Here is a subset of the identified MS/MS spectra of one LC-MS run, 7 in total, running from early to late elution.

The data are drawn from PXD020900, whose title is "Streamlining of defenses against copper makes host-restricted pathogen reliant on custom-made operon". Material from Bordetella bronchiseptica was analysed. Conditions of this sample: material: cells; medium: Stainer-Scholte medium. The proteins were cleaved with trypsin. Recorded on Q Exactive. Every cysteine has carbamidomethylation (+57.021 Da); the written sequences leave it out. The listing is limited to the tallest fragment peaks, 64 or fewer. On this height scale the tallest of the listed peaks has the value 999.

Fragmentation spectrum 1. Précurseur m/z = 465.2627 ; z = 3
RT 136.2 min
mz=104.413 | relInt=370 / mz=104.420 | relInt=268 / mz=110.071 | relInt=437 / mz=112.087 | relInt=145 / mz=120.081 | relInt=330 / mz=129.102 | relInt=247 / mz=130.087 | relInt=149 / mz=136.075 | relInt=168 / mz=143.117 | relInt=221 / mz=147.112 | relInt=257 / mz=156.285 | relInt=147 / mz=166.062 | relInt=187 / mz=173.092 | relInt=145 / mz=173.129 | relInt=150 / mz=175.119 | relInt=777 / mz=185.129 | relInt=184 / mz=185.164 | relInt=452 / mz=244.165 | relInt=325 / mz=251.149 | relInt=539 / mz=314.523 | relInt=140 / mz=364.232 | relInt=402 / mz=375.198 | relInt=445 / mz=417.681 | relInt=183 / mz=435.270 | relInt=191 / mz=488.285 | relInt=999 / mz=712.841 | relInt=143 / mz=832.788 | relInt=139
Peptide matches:
#1 IHLAVGDTVLAER 99%
Matched peaks: 175.12 (y1 +R), 375.20 (y3 +AE), 488.29 (y4 +L), 251.15 (b2 +IH), 364.23 (b3 +L), 435.27 (b4 +A), 185.13 (int. LA), 110.07 (imm. H), 112.09 (imm. R-NH3)

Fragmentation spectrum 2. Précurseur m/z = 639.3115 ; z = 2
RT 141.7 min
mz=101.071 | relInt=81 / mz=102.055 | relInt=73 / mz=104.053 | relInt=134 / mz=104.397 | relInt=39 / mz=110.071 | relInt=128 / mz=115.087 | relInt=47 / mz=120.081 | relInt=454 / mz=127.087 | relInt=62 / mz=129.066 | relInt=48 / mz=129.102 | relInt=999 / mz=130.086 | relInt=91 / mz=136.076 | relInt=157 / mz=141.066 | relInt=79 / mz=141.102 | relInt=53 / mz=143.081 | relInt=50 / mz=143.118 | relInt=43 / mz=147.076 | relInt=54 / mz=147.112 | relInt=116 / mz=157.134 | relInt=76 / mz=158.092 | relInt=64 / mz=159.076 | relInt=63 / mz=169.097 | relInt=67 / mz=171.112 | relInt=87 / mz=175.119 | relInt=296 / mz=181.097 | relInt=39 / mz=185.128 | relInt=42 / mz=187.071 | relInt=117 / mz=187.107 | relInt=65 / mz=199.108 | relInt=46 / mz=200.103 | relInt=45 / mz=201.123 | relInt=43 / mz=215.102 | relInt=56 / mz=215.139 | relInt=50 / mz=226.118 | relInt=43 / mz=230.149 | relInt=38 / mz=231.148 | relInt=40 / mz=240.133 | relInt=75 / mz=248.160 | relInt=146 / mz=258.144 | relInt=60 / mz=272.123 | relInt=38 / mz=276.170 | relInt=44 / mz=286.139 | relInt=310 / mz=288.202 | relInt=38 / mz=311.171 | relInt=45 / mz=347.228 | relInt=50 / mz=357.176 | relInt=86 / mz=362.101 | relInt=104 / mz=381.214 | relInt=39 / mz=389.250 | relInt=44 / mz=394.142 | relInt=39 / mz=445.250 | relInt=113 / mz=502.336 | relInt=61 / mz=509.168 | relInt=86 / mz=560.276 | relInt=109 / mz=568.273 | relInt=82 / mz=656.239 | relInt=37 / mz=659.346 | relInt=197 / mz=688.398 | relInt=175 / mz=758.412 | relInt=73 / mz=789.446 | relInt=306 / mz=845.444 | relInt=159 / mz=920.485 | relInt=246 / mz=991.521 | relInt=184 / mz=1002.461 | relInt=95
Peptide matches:
#1 FKDDMFFVTK 90%
Matched peaks: 147.11 (y1 +K), 248.16 (y2 +T), 347.23 (y3 +V), 1002.46 (y8), 276.17 (b2 +FK), 129.10 (y1-H2O), 130.09 (y1-NH3), 230.15 (y2-H2O), 104.05 (imm. M), 120.08 (imm. F)
Apparently also in the isolation window: ADVAMTGEITLR (2+, m/z 638.83): 175.12 (y1), 187.07 (b2), 286.14 (b3), 288.20 (y2), 357.18 (b4), 389.25 (y3), 502.34 (y4), 688.40 (y6), 789.45 (y7), 920.49 (y8), 991.52 (y9)

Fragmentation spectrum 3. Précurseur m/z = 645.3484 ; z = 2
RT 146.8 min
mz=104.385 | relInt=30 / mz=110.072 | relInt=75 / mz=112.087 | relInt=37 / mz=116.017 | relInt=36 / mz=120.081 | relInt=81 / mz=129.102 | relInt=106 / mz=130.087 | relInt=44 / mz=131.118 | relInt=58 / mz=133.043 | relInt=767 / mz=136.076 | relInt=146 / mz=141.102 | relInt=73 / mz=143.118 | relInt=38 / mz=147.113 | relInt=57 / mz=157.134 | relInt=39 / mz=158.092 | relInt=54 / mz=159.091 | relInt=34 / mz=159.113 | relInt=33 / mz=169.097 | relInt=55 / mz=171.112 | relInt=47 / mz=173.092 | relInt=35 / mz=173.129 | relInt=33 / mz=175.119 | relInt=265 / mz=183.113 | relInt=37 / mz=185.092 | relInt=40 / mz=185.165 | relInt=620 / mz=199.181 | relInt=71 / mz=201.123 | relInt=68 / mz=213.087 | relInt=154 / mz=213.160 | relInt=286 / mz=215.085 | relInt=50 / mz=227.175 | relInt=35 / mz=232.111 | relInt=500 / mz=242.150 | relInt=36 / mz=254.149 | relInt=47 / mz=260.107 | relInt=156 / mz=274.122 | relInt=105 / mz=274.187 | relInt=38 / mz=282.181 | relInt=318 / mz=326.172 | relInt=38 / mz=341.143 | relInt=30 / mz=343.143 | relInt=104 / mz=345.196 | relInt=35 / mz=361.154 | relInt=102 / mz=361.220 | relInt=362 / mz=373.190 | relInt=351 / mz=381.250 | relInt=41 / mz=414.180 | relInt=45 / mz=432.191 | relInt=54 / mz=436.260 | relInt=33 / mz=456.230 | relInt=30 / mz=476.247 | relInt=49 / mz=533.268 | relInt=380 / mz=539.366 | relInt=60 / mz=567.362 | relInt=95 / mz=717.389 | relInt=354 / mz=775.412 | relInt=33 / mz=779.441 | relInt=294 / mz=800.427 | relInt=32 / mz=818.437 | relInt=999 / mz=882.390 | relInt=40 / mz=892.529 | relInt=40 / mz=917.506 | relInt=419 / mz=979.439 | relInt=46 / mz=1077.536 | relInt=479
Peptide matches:
#1 VLCVTALGDSVR 99%
Matched peaks: 175.12 (y1 +R), 274.19 (y2 +V), 361.22 (y3 +S), 476.25 (y4 +D), 533.27 (y5 +G), 717.39 (y7 +AL), 818.44 (y8 +T), 917.51 (y9 +V), 1077.54 (y10 +C), 213.16 (b2 +VL), 373.19 (b3 +C), 158.09 (y1-NH3), 800.43 (y8-H2O), 185.17 (a2), 345.20 (a3), 143.12 (int. LG-CO), 171.11 (int. LG), 173.09 (int. TA), 173.13 (int. VT-CO), 183.11 (int. VT-H2O), 201.12 (int. VT), 232.11 (int. CV-CO), 242.15 (int. ALG), 260.11 (int. CV), 274.12 (int. LC), 343.14 (int. CVT-H2O), 361.15 (int. CVT), 432.19 (int. CVTA), 112.09 (imm. R-NH3), 133.04 (imm. C(cam))

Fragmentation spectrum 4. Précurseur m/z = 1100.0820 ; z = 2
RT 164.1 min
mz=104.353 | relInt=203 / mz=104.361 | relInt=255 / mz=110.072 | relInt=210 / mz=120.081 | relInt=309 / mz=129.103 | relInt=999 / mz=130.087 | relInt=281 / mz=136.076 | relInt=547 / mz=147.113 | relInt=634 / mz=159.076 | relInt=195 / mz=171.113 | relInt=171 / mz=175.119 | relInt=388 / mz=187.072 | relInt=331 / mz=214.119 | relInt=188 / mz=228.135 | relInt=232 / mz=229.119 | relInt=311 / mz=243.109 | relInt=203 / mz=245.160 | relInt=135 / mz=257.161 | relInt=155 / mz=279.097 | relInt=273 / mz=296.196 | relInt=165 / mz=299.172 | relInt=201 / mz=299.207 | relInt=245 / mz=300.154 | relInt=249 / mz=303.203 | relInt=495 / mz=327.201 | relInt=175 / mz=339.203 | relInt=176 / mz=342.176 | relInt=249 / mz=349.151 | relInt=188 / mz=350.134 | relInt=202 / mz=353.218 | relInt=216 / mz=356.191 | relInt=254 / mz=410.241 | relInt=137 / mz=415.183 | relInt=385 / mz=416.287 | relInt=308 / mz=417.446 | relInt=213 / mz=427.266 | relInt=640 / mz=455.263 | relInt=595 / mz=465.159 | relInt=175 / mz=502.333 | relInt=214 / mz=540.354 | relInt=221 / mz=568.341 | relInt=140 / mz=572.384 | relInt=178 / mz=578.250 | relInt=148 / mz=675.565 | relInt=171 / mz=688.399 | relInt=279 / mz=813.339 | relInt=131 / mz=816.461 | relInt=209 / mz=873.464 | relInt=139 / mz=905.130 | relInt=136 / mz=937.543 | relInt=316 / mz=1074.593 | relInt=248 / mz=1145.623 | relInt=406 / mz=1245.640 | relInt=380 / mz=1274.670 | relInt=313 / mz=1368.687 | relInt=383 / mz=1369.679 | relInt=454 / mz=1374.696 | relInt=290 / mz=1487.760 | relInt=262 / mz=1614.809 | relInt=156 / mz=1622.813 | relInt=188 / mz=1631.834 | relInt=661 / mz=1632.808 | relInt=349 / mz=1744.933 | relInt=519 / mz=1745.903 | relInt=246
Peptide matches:
#1 GALGGVLGSLESENVQGEVQKK 99%
Matched peaks: 147.11 (y1 +K), 502.33 (y4 +VQK), 688.40 (y6 +GE), 816.46 (y7 +Q), 1245.64 (y11), 1374.70 (y12 +E), 1487.76 (y13 +L), 1631.83 (y15 +GS), 1744.93 (y16 +L), 299.17 (b4), 356.19 (b5 +G), 455.26 (b6 +V), 568.34 (b7 +L), 129.10 (y1-H2O), 130.09 (y1-NH3), 1614.81 (y15-NH3), 427.27 (a6), 540.35 (a7), 214.12 (int. GGV), 228.14 (int. LGG), 327.20 (int. LGGV), 342.18 (int. NVQ)

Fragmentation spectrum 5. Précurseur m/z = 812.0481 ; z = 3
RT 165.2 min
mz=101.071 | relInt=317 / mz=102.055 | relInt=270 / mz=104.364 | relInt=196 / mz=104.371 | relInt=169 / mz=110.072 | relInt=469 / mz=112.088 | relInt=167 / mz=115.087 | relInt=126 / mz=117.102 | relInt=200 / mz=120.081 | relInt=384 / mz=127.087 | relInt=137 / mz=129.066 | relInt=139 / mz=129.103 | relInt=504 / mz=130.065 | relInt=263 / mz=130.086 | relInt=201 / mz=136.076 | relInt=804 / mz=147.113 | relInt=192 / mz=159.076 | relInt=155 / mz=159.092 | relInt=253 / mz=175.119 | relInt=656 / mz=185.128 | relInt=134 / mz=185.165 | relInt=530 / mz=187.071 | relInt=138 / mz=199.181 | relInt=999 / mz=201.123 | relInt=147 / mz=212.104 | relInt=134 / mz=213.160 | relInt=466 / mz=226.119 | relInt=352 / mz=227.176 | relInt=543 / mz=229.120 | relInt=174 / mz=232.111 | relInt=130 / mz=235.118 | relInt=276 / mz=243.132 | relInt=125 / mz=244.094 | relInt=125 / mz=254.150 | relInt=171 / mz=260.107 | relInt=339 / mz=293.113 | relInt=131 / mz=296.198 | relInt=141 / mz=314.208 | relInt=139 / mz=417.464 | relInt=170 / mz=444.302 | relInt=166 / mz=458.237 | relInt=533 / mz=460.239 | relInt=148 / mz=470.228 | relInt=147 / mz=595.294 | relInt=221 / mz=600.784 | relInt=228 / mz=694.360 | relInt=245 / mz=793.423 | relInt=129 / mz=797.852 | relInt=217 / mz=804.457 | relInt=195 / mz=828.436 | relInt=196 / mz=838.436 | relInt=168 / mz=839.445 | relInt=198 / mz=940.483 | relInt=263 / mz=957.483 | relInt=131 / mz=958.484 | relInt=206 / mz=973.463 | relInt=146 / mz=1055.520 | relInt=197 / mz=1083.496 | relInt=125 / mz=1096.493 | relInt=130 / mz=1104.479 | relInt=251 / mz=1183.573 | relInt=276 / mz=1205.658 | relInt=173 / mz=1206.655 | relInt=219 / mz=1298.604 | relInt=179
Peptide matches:
#1 ILSAYEQWAGDAGDEPGDDRLR 90%
Matched peaks: 175.12 (y1 +R), 444.30 (y3 +RL), 828.44 (y7), 957.48 (y8 +E), 600.78 (y11^2 +AGD), 1104.48 (y20^2), 227.18 (b2 +IL), 314.21 (b3 +S), 470.23 (y8-H2O^2), 296.20 (b3-H2O), 199.18 (a2), 244.09 (int. AGD), 101.07 (imm. Q), 102.06 (imm. E), 112.09 (imm. R-NH3), 136.08 (imm. Y), 159.09 (imm. W)

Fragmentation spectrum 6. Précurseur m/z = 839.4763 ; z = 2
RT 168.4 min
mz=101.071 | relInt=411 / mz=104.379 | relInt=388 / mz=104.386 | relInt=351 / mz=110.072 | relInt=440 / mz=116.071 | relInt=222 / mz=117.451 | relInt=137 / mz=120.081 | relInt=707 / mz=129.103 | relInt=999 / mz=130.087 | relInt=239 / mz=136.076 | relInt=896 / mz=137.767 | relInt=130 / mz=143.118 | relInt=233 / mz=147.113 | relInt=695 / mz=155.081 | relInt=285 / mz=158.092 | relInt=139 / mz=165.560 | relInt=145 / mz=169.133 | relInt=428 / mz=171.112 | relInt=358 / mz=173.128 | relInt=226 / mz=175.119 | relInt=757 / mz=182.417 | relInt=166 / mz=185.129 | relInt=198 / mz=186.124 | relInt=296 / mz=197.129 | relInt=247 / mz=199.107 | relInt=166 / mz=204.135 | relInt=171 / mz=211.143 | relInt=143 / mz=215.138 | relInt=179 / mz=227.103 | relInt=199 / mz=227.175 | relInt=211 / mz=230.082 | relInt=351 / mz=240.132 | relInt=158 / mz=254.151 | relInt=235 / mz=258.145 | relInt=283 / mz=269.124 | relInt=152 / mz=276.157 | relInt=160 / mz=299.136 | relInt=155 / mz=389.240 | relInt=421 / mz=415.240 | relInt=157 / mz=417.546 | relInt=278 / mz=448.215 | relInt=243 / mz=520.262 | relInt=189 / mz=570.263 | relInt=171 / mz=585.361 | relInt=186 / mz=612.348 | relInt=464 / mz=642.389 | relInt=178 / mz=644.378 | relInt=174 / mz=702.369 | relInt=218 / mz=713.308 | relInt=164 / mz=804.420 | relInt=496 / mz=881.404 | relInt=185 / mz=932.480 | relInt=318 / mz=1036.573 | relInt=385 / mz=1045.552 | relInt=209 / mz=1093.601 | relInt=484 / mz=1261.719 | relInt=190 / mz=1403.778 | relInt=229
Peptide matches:
#1 RAGDVIPEVVGPVLEK 90%
Matched peaks: 147.11 (y1 +K), 276.16 (y2 +E), 389.24 (y3 +L), 585.36 (y5 +PV), 642.39 (y6 +G), 612.35 (b6), 1036.57 (b10), 1093.60 (b11 +G), 129.10 (y1-H2O), 130.09 (y1-NH3), 258.15 (y2-H2O), 254.15 (int. VGP)

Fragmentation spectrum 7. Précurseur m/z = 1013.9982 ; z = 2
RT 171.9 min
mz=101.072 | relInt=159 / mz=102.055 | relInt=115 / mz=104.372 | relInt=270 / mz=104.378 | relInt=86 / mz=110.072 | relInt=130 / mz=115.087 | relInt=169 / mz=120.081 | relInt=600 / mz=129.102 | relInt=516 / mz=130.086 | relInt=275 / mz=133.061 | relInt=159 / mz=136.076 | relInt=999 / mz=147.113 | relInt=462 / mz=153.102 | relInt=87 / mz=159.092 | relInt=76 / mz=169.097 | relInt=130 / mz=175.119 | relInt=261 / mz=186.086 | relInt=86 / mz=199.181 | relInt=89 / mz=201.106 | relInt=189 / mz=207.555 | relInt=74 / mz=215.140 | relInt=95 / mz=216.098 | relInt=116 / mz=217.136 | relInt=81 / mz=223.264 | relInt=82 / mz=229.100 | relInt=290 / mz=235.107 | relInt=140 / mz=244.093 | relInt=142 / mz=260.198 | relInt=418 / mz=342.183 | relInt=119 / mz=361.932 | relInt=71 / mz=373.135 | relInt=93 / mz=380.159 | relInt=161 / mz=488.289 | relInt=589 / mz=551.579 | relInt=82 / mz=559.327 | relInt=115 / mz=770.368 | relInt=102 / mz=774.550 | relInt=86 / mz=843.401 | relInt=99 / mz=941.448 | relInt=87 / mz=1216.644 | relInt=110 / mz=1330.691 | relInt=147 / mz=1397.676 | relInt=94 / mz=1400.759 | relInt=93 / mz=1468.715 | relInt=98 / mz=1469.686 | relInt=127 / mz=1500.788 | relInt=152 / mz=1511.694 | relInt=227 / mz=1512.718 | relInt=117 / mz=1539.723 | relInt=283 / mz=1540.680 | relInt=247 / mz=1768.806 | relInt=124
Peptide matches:
#1 FSYEGLNSDDRLAAPMIK 90%
Matched peaks: 147.11 (y1 +K), 260.20 (y2 +I), 488.29 (y4 +PM), 559.33 (y5 +A), 1216.64 (y11), 1330.69 (y12 +N), 1500.79 (y14 +GL), 235.11 (b2 +FS), 1539.72 (b14), 770.37 (b14^2), 129.10 (y1-H2O), 130.09 (y1-NH3), 380.16 (b3-H2O), 169.10 (int. AP), 201.11 (int. PM-CO), 229.10 (int. PM), 342.18 (int. PMI), 102.06 (imm. E), 120.08 (imm. F), 136.08 (imm. Y)